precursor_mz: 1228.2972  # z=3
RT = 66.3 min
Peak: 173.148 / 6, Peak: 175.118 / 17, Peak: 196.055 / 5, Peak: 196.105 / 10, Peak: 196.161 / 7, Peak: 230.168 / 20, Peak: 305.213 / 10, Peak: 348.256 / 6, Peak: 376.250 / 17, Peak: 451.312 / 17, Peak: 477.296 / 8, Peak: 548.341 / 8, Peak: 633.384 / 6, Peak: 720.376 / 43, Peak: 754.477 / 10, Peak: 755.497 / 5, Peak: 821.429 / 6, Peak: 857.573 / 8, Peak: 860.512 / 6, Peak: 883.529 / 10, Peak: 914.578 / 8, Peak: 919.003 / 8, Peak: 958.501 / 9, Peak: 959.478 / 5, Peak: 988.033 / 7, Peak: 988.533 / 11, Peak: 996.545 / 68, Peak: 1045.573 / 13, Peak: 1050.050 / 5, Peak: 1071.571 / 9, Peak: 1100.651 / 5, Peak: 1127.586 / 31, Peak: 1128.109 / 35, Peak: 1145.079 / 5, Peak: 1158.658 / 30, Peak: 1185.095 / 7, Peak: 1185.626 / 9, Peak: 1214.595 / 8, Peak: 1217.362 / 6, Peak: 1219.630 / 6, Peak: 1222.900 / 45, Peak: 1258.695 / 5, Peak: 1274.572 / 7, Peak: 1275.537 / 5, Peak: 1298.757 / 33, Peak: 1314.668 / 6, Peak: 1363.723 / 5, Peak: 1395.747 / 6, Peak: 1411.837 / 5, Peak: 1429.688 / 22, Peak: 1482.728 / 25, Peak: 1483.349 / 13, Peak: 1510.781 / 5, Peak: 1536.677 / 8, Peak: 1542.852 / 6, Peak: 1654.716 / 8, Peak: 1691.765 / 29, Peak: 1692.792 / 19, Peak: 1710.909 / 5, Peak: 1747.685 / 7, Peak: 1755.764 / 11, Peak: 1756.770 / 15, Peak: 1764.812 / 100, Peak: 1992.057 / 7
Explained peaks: {"y1 +R": 175.118, "y3 +FK[TMTpro]": 754.477, "y4 +E": 883.529, "y7 +FVE": 1258.695, "y8 +H": 1395.747, "y13++": 996.545, "y15++ +FD": 1127.586, "y16++ +D": 1185.095, "b1 +[TMTpro]-A": 376.250, "b2 +T": 477.296, "b3 +A": 548.341, "b5 +GD": 720.376, "b6 +T": 821.429, "b7 +H": 958.501, "b8 +L": 1071.571, "b10 +GG": 1185.626, "b11 +E": 1314.668, "b12 +D": 1429.688, "b14 +FD": 1691.765, "y13-NH3++": 988.033, "y14-NH3++": 1045.573, "a1": 348.256, "tag ion": 305.213, "y13-NH3++ 13C": 988.533}
Proposed peptide: [TMTpro]-ATAGDTHLGGEDFDNRLVNHFVEEFK[TMTpro]R (99%)
Mods: a TMTpro tag on the N-terminus and a TMTpro tag on K26
Molecular formula: C150[13C]14H250N42[15N]4O50
Error: -2.4 ppm
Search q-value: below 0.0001
Probable co-eluting peptide: [TMTpro]-TLNINGQIPTGEGPPLVK[TMTpro], charge 2, m/z 1228.71; its peaks: b3 633.384, y5 857.573, b5 860.512, y8 1100.651, y10 1298.757, y11 1411.837

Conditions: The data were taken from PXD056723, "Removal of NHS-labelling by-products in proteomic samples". The study covers Homo sapiens and Bos taurus. Peptides were generated by digestion with trypsin. Instrument used: Orbitrap Ascend. Fragmentation used: HCD.